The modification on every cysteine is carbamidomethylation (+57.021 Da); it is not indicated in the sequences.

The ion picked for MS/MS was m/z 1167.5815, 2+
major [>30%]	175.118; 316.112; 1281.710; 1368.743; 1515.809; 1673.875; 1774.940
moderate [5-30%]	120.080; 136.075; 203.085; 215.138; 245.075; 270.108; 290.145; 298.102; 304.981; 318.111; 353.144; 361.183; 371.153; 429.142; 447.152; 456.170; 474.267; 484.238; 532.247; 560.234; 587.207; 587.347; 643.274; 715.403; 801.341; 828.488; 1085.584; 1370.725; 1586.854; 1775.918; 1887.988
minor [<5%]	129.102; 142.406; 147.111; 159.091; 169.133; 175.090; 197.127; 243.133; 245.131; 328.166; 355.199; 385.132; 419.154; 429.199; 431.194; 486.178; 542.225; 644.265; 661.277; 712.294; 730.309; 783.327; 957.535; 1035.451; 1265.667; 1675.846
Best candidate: EDAMLTSAFSPVQEIQLLADR
Confidence: high
PTMs: none | Elemental formula: C101H164N26O35S | Share of listed intensity explained: 81% | Taxon: Mus musculus | Precursor neutral mass: 2333.148 Da
Peak labels:
175.118: y1
290.145: y2
361.183: y3
474.267: y4
587.347: y5
715.403: y6
828.488: y7
957.535: y8
1085.584: y9
1281.710: y11
1368.743: y12
1515.809: y13
1586.854: y14
1673.875: y15
1774.940: y16
1887.988: y17
245.075: b2
316.112: b3
447.152: b4
560.234: b5
661.277: b6
298.102: b3-H2O
429.142: b4-H2O
542.225: b5-H2O
643.274: b6-H2O
730.309: b7-H2O
801.341: b8-H2O
1035.451: b10-H2O
419.154: a4
169.133: internal PV-CO
175.090: internal AM-CO
197.127: internal PV
203.085: internal AM
215.138: internal LT
243.133: internal EI
245.131: internal ML
318.111: internal DAM
431.194: internal DAML
120.080: Imm-F

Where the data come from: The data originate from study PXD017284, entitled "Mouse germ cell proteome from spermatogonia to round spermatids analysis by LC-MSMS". The sample was prepared from Mus musculus. Conditions of this sample: material: male germ cells; fraction: fraction 2. Protease: trypsin. Peptides were fragmented with HCD and the spectra were recorded on Q Exactive HF.